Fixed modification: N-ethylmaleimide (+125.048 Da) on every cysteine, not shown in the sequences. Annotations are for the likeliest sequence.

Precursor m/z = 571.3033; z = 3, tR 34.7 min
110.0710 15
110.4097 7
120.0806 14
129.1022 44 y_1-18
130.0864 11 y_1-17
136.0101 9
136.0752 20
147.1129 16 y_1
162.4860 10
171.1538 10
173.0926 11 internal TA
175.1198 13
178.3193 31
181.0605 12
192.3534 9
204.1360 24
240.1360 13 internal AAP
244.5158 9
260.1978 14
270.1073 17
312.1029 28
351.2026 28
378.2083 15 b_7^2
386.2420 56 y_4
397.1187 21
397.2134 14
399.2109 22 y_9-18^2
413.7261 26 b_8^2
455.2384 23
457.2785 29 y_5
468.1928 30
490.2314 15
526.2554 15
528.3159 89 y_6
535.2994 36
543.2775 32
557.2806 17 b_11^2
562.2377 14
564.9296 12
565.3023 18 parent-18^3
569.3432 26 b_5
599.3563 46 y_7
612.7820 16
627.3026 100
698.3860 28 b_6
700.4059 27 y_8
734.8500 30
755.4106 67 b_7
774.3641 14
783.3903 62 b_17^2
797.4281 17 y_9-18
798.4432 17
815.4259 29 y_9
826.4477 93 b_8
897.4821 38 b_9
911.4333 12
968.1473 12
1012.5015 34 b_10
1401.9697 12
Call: DRVVVEGAADTAAAPAAK - firm
Modifications: none; Chemical formula: C72H122N22O26; Intensity explained: 54%; Neutral mass: 1710.888 Da; Order taken from the database: D1-V5, P15-A17

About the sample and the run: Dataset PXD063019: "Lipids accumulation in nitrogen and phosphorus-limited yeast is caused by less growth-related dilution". The study's record names Yarrowia lipolytica and Rhodotorula toruloides. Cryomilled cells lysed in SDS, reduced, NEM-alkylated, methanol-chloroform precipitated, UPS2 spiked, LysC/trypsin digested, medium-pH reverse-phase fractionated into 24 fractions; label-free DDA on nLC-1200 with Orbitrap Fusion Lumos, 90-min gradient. Experimental condition: strain: IFO0880; material: cells; method: label-free data-dependent acquisition, Orbitrap Fusion Lumos. Digestion protease: trypsin. Precursor fragmentation: HCD.